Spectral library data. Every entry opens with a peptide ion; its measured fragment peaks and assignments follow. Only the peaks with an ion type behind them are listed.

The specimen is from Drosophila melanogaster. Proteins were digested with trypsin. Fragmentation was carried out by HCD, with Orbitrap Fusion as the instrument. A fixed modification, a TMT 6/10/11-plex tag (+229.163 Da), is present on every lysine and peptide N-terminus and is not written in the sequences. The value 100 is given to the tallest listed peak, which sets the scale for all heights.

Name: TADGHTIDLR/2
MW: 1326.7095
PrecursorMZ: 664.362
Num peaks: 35
158.092 4 y1-NH3
175.119 23 y1
195.087 2 GH internal
230.170 18 intact tag
271.176 8 y2-NH3
288.202 100 y2
296.134 2 GHT internal
303.222 5 a1
330.165 2 TID internal
331.217 7 b1
356.184 9 b5^2+
374.259 2 a2
386.202 2 y3-NH3
397.702 8 b6-H2O^2+
402.254 5 b2
403.229 2 y3
406.708 9 b6^2+
511.758 5 b8-H2O^2+
517.281 29 b3
520.763 10 b8^2+
574.302 14 b4
617.361 2 y5
655.356 2 precursor-H2O^2+
683.366 7 a5
711.361 9 b5
754.419 2 y6
784.414 2 a6
794.396 3 b6-H2O
811.440 27 y7
812.407 5 b6
925.492 2 b7
926.463 3 y8
997.504 5 y9
1022.508 4 b8-H2O
1040.519 23 b8
Estimated probability: 99%

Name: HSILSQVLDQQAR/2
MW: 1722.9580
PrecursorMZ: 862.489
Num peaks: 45
158.092 6 y1-NH3
175.119 22 y1
216.097 4 SQ internal
229.129 5 y2-NH3
230.170 94 intact tag
244.092 4 DQ internal
246.155 5 y2
315.165 5 SQV internal
339.233 23 a1
367.228 41 b1
374.213 5 y3
426.265 8 a2
428.249 3 LSQV internal
436.249 8 b2-H2O
439.257 8 b6-H2O^2+
448.262 8 b6^2+
454.260 43 b2
484.261 8 y4-H2O
485.247 9 y4-NH3
497.797 5 b7^2+
502.272 100 y4
539.349 11 a3
549.333 11 b3-H2O
567.344 30 b3
600.272 5 y5-NH3
617.299 8 y5
652.433 4 a4
680.428 23 b4
730.382 9 y6
749.449 7 b5-H2O
767.459 10 b5
829.451 7 y7
853.480 7 precursor-H2O^2+
853.978 8 precursor-NH3^2+
867.523 4 a6
877.507 7 b6-H2O
895.518 21 b6
957.509 6 y8
994.586 15 b7
1044.541 28 y9
1107.669 5 b8
1157.624 26 y10
1222.696 15 b9
1270.708 15 y11
1357.739 43 y12
Estimated probability: 99%

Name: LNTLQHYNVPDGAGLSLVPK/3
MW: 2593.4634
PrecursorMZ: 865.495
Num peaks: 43
136.075 5 Y immonium
213.086 2 PD internal
230.170 20 intact tag
270.108 5 PDG internal
273.134 2 HY-CO internal
278.113 3 YN internal
301.128 3 HY internal
315.258 2 a1
341.144 4 PDGA internal
343.253 5 b1
376.274 16 y1
398.165 4 PDGAG internal
415.171 3 HYN internal
457.296 4 b2
459.770 2 b6-H2O^2+
468.775 28 b6^2+
473.327 100 y2
511.249 4 PDGAGL internal
514.239 2 HYNV internal
530.349 3 a3
550.307 13 b7^2+
558.343 15 b3
572.395 13 y3
598.815 3 b8-NH3^2+
607.328 29 b8^2+
643.432 4 a4
656.862 10 b9^2+
671.427 20 b4
685.479 4 y4
771.490 7 a5
772.513 8 y5
782.462 2 b5-NH3
799.485 61 b5
908.549 3 a6
936.544 10 b6
942.616 4 y7
1070.674 3 y9
1099.605 3 b7
1213.649 7 b8
1282.753 5 y11
1283.756 6 y11 isotope
1312.717 4 b9
1313.719 5 b9 isotope
Estimated probability: 99%

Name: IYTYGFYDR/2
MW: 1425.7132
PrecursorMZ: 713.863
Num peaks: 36
120.081 17 F immonium
136.075 34 Y immonium
158.092 9 y1-NH3
175.119 63 y1
230.170 100 intact tag
237.123 3 YT-CO internal
265.118 4 YT internal
273.119 12 y2-NH3
279.097 5 YD internal
290.145 4 y2
315.258 29 a1
322.139 4 TYG internal
343.253 34 b1
368.159 6 YGF internal
436.182 11 y3-NH3
453.208 4 y3
478.322 5 a2
485.202 3 YTYG internal
506.316 19 b2
579.369 4 a3
589.354 5 b3-H2O
600.276 3 y4
607.364 23 b3
640.271 3 y5-NH3
657.298 9 y5
742.432 5 a4
752.417 3 b4-H2O
770.427 11 b4
803.334 3 y6-NH3
820.361 10 y6
827.449 41 b5
921.409 13 y7
946.522 13 a6
974.517 16 b6
1084.471 32 y8
1252.599 6 b8
Estimated probability: 99%

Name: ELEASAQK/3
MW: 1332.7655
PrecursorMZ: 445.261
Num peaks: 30
141.066 3 AS-H2O internal
159.076 4 AS internal
200.103 2 AQ internal
230.170 30 intact tag
244.157 10 y2-NH3^2+
252.670 2 y2^2+
331.217 10 a1
359.212 45 b1
359.247 2 y1-NH3
376.275 75 y1
454.286 1 b2-H2O
472.296 55 b2
486.323 5 y2-H2O
487.307 40 y2-NH3
504.334 47 y2
558.344 4 y3-NH3
573.344 20 a3
575.371 17 y3
583.328 2 b3-H2O
601.339 100 b3
644.381 8 a4
654.365 2 b4-H2O
662.403 6 y4
672.376 39 b4
731.413 7 a5
741.397 31 b5-H2O
759.408 17 b5
802.450 1 a6
812.435 1 b6-H2O
830.445 1 b6
Estimated probability: 99%

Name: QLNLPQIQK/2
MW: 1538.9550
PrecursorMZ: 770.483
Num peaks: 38
226.118 10 PQ internal
228.134 3 LN internal
230.170 60 intact tag
330.233 20 a1
339.202 6 LPQ internal
358.228 50 b1
376.275 29 y1
421.767 2 y5^2+
443.317 7 a2
467.260 3 PQIQ internal
471.311 25 b2
486.322 2 y2-H2O
487.306 4 y2-NH3
504.333 30 y2
557.359 10 a3
568.328 2 b3-NH3
585.354 87 b3
617.417 20 y3
670.443 26 a4
681.411 2 b4-NH3
698.438 52 b4
728.448 3 y4-NH3
745.475 7 y4
761.477 2 precursor-H2O^2+
761.970 14 precursor-NH3^2+
795.490 2 b5
825.500 3 y5-NH3
842.528 100 y5
895.554 4 a6
906.524 2 b6-NH3
923.549 14 b6
955.612 13 y6
1008.638 3 a7
1036.634 8 b7
1052.628 2 y7-NH3
1069.654 11 y7
1164.690 4 b8
1182.741 9 y8
Estimated probability: 99%